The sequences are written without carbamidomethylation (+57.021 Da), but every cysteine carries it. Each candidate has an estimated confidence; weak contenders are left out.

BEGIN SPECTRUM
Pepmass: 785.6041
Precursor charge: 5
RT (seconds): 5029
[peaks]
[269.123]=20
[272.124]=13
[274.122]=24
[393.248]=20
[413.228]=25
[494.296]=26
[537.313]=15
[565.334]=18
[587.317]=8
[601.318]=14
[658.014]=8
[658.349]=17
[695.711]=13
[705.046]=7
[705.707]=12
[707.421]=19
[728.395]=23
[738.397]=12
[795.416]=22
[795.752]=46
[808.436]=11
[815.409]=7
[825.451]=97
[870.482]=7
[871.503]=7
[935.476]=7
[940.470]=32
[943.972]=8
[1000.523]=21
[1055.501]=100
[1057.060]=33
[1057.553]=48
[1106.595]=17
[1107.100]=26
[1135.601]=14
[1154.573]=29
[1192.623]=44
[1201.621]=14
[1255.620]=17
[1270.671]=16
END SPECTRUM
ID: CLSEDKKNIILEEGKEILVGDVGQTVDDPYATFVK selected as M+1
Estimated confidence: probable
Chemical formula: C173H280N42O59S; Calculated mass: 3921.9922 Da; Share of listed intensity explained: 82%; Bond coverage: 18 of 34; Source protein: Cofilin-1 (CFL1, P23528); Location: 39-73; Protein's organism: Homo sapiens; Measured neutral mass: 3922.984 Da (M+1 peak)
Peaks accounted for:
393.248: y3 +FVK
494.296: y4 +T
565.334: y5 +A
728.395: y6 +Y
825.451: y7 +P
413.228: y7²⁺
940.470: y8 +D
1055.501: y9 +D
1154.573: y10 +V
1255.620: y11 +T
274.122: b2 +CL
1201.621: b10
601.318: b10²⁺
815.409: b14²⁺
943.972: b16²⁺ +KE
1000.523: b17²⁺ +I
1057.060: b18²⁺ +L
705.046: b18³⁺
1106.595: b19²⁺ +V
1192.623: b21²⁺ +GD
795.416: b21³⁺
1270.671: b23²⁺ +VG
935.476: b16-NH3²⁺
272.124: int(VGD)
795.752: b21³⁺+i
1057.553: b18²⁺+i
1107.100: b19²⁺+i

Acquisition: Source species: Homo sapiens. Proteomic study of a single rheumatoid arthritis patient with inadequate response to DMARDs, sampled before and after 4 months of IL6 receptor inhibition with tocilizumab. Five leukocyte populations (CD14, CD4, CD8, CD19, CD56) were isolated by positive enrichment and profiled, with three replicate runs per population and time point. Recorded for this sample: clinical group: rheumatoid arthritis; material: CD4+ T cells; method: LC-MS/MS Q Exactive. These are HCD spectra.